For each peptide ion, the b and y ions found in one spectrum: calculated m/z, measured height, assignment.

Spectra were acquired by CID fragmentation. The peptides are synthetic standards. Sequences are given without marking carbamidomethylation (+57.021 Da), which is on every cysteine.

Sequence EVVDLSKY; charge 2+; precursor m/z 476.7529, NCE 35
1. 182.081   0.44 y1
2. 229.118   0.08 b2
3. 310.176   0.51 y2
4. 328.187   0.06 b3
5. 362.697   0.33 y6²⁺
6. 386.216   0.03 b7²⁺
7. 397.208   0.86 y3
8. 412.232   0.02 y7²⁺
9. 443.214   0.03 b4
10. 510.292   0.42 y4
11. 556.298   0.05 b5
12. 625.319   1.00 y5
13. 643.330   0.04 b6
14. 724.388   0.30 y6
15. 771.425   0.20 b7
16. 823.456   0.07 y7

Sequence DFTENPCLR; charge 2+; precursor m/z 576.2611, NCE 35
1. 175.119   0.12 y1
2. 263.103   0.17 b2
3. 288.203   0.05 y2
4. 330.168   0.02 y5²⁺
5. 364.150   0.15 b3
6. 445.213   0.44 y7²⁺
7. 448.234   0.04 y3
8. 493.193   0.15 b4
9. 518.748   0.02 y8²⁺
10. 545.286   1.00 y4
11. 607.236   0.33 b5
12. 659.329   0.61 y5
13. 704.289   0.01 b6
14. 788.372   0.26 y6
15. 864.319   0.02 b7
16. 889.420   0.55 y7
17. 977.403   0.17 b8

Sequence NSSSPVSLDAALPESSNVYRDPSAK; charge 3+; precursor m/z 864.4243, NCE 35
1. 376.146   0.02 b4
2. 402.235   0.04 y4
3. 725.352   0.03 y13²⁺
4. 781.894   0.02 y14²⁺
5. 817.413   0.04 y15²⁺
6. 836.426   0.01 y7
7. 852.931   0.29 y16²⁺
8. 910.445   0.12 y17²⁺
9. 966.987   0.07 y18²⁺
10. 1010.503   0.18 y19²⁺
11. 1060.037   0.02 y20²⁺
12. 1095.519   0.02 b21²⁺
13. 1108.563   1.00 y21²⁺
14. 1144.046   0.01 b22²⁺
15. 1152.079   0.33 y22²⁺
16. 1195.595   0.31 y23²⁺

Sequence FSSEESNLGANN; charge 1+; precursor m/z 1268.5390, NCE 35
1. 451.182   0.01 b4
2. 488.246   0.09 y5
3. 580.225   0.04 b5
4. 602.289   0.25 y6
5. 667.257   0.03 b6
6. 689.321   0.24 y7
7. 781.300   0.18 b7
8. 818.364   0.18 y8
9. 894.384   1.00 b8
10. 947.406   0.16 y9
11. 951.405   0.27 b9
12. 1022.443   0.81 b10
13. 1034.438   0.33 y10
14. 1136.485   0.95 b11

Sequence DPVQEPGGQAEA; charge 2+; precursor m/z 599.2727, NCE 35
1. 219.098   0.06 y2
2. 290.135   0.04 y3
3. 312.155   0.10 b3
4. 440.214   0.16 b4
5. 475.215   0.06 y5
6. 532.236   0.18 y6
7. 569.257   1.00 b5
8. 629.289   0.74 y7
9. 666.309   0.04 b6
10. 723.331   0.06 b7
11. 758.332   0.12 y8
12. 780.352   0.06 b8
13. 886.390   0.12 y9
14. 908.411   0.16 b9
15. 979.448   0.30 b10

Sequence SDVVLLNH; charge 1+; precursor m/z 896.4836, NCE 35
1. 270.120   0.31 y2
2. 302.135   0.14 b3
3. 383.204   0.58 y3
4. 401.203   0.29 b4
5. 496.288   0.96 y4
6. 514.287   0.84 b5
7. 595.356   0.28 y5
8. 627.371   1.00 b6
9. 694.425   0.93 y6
10. 741.414   0.45 b7
11. 809.452   0.01 y7

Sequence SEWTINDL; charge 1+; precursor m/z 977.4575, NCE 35
1. 361.172   0.04 y3
2. 403.161   0.07 b3
3. 474.256   0.12 y4
4. 504.209   0.31 b4
5. 575.304   0.30 y5
6. 617.293   0.65 b5
7. 731.336   0.36 b6
8. 761.383   0.61 y6
9. 846.363   1.00 b7
10. 890.425   0.03 y7

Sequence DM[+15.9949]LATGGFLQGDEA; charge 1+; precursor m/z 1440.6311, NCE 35
1. 447.191   0.01 b4
2. 519.205   0.11 y5
3. 548.238   0.03 b5
4. 605.260   0.03 b6
5. 632.289   0.22 y6
6. 662.281   0.06 b7
7. 779.357   0.15 y7
8. 809.350   0.35 b8
9. 836.378   0.15 y8
10. 893.400   0.50 y9
11. 922.434   0.61 b9
12. 994.448   0.91 y10
13. 1050.492   0.83 b10
14. 1065.485   0.44 y11
15. 1107.514   0.23 b11
16. 1178.569   0.38 y12
17. 1222.541   0.53 b12
18. 1325.604   0.10 y13
19. 1351.583   1.00 b13

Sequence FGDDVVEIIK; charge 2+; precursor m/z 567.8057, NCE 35
1. 205.097   0.13 b2
2. 260.197   0.11 y2
3. 320.124   0.18 b3
4. 373.281   0.13 y3
5. 435.151   0.27 b4
6. 502.324   0.35 y4
7. 534.219   0.32 b5
8. 601.392   1.00 y5
9. 633.288   0.11 b6
10. 700.460   0.35 y6
11. 762.330   0.07 b7
12. 815.487   0.31 y7
13. 875.415   0.12 b8
14. 930.514   0.50 y8
15. 987.536   0.35 y9
16. 988.499   0.26 b9

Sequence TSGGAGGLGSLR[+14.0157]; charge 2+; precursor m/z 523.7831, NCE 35
1. 189.135   0.10 y1
2. 246.108   0.02 b3
3. 302.219   0.07 y2
4. 303.130   0.05 b4
5. 374.167   0.21 b5
6. 389.251   0.14 y3
7. 401.233   0.02 y9²⁺
8. 431.188   0.04 b6
9. 446.272   0.76 y4
10. 473.259   0.12 y11²⁺
11. 488.210   0.04 b7
12. 559.356   0.18 y5
13. 601.294   0.18 b8
14. 616.378   0.33 y6
15. 658.315   0.03 b9
16. 673.399   1.00 y7
17. 744.436   0.15 y8
18. 745.348   0.06 b10
19. 801.458   0.14 y9
20. 858.479   0.40 y10

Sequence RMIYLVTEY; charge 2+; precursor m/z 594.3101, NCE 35
1. 182.081   0.11 y1
2. 311.124   0.08 y2
3. 388.728   0.07 b6²⁺
4. 401.233   0.06 b3
5. 412.171   0.42 y3
6. 439.252   0.08 b7²⁺
7. 503.773   0.25 b8²⁺
8. 511.240   0.15 y4
9. 564.296   0.08 b4
10. 624.324   0.04 y5
11. 677.380   0.27 b5
12. 776.449   1.00 b6
13. 787.387   0.04 y6
14. 877.496   0.33 b7
15. 1006.539   0.50 b8

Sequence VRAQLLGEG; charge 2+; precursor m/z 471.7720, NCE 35
1. 205.082   0.03 y2
2. 256.177   0.05 b2
3. 262.103   0.16 y3
4. 327.214   0.02 b3
5. 341.224   0.04 b6²⁺
6. 369.735   0.05 b7²⁺
7. 375.187   0.14 y4
8. 434.256   1.00 b8²⁺
9. 455.272   0.11 b4
10. 488.271   0.04 y5
11. 568.357   0.19 b5
12. 616.330   0.01 y6
13. 681.441   0.51 b6
14. 687.367   0.04 y7
15. 738.462   0.12 b7

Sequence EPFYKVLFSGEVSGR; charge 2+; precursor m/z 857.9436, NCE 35
1. 418.241   0.10 y4
2. 604.305   0.20 y6
3. 671.362   0.20 y12²⁺
4. 691.337   0.40 y7
5. 744.896   0.20 y13²⁺
6. 764.398   0.20 b6
7. 793.422   1.00 y14²⁺
8. 838.405   0.80 y8
9. 877.482   0.10 b7
10. 951.489   0.80 y9
11. 1024.550   0.10 b8
12. 1050.558   0.60 y10
13. 1178.653   0.20 y11

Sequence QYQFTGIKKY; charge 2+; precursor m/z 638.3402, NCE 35
1. 182.081   0.02 y1
2. 292.129   0.12 b2
3. 310.176   0.16 y2
4. 355.216   0.02 y6²⁺
5. 420.188   0.07 b3
6. 428.750   0.02 y7²⁺
7. 438.271   0.16 y3
8. 483.756   0.12 b8²⁺
9. 492.779   0.07 y8²⁺
10. 547.803   1.00 b9²⁺
11. 551.355   0.07 y4
12. 567.256   0.19 b4
13. 574.311   0.28 y9²⁺
14. 608.377   0.24 y5
15. 668.304   0.05 b5
16. 709.424   0.21 y6
17. 725.325   0.05 b6
18. 838.409   0.49 b7
19. 856.493   0.33 y7
20. 966.504   0.11 b8
21. 984.551   0.08 y8
22. 1094.599   0.08 b9
23. 1147.615   0.04 y9